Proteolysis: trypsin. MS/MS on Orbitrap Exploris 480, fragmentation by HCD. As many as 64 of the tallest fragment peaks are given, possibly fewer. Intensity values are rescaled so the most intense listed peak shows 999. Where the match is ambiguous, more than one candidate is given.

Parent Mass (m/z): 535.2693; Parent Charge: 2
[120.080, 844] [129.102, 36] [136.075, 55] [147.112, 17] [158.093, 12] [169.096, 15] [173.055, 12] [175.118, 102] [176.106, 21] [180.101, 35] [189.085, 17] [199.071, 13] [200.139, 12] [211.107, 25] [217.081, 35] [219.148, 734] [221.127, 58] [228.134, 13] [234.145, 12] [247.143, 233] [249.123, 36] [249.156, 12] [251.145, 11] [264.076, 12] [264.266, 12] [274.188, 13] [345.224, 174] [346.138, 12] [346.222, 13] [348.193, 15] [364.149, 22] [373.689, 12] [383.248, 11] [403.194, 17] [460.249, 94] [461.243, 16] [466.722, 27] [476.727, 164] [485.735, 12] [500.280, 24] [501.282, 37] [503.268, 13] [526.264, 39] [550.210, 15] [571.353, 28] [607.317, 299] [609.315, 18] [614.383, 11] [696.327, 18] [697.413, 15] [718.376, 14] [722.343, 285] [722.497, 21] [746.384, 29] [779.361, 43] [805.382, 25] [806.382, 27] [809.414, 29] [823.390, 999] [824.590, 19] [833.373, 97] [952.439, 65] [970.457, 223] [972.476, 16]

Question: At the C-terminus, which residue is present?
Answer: Arginine (R).

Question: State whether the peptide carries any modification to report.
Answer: The answer is no.

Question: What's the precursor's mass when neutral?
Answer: It is 1068.524 Da, since (m/z − 1.00728) × 2 gives that value.

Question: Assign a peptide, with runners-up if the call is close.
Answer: VFTDFDAVR (0.99)

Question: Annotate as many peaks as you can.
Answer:
y1 +R: 175.12
y2 +V: 274.19
y3 +A: 345.22
y4 +D: 460.25
y5 +F: 607.32
y6 +D: 722.34
y7 +T: 823.39
y8 +F: 970.46
y8++: 485.74
b2 +VF: 247.14
b3 +T: 348.19
y1-NH3: 158.09
y7-H2O: 805.38
y7-H2O++: 403.19
y8-H2O: 952.44
y8-H2O++: 476.73
a2: 219.15
precursor-H2O++: 526.26
int TD-CO: 189.09
int TD-H2O: 199.07
int TD: 217.08
int FT-CO: 221.13
int FT: 249.12
int FTD-H2O: 346.14
int FTD: 364.15
imm(F): 120.08

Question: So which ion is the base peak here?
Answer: That's y7 at m/z 823.390, in other words the last 7 residues (TDFDAVR), charge 1+.